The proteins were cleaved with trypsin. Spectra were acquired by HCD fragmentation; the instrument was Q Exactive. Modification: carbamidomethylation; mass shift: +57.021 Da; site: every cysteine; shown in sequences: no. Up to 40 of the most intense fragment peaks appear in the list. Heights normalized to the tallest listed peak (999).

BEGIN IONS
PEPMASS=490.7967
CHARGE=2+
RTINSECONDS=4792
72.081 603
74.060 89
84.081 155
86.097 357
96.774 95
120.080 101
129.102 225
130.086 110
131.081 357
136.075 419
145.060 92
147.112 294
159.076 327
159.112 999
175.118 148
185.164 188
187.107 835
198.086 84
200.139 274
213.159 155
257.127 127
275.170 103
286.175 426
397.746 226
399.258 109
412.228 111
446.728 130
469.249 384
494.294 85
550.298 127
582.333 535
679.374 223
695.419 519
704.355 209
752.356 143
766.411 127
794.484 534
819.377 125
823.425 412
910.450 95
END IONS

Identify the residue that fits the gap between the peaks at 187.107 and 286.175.
Gap of 99.068 observed, consistent with residue mass 99.068 for valine (V).

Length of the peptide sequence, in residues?
The peptide is 9 residues long.

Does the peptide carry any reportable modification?
No reportable modification.

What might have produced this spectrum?
SVVLLGHQK [secure]

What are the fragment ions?
| m/z | ion |
|---|---|
| 159.112 | a2 |
| 187.107 | b2 |
| 72.081 | immonium V |
| 582.333 | y5 |
| 794.484 | y7 |
| 695.419 | y6 |
| 286.175 | b3 |
| 469.249 | y4 |
| 86.097 | immonium L/I |
| 147.112 | y1 |
| 397.746 | y7^2+ |
| 129.102 | y1-H2O |
| 185.164 | internal VL-CO |
| 84.081 | immonium K-NH3 |
| 213.159 | internal VL |
| 412.228 | y3 |
| 130.086 | y1-NH3 |
| 399.258 | b4 |
| 275.170 | y2 |

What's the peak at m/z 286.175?
You are looking at b3 at m/z 286.175, which corresponds to the first 3 residues (SVV), charge 1+.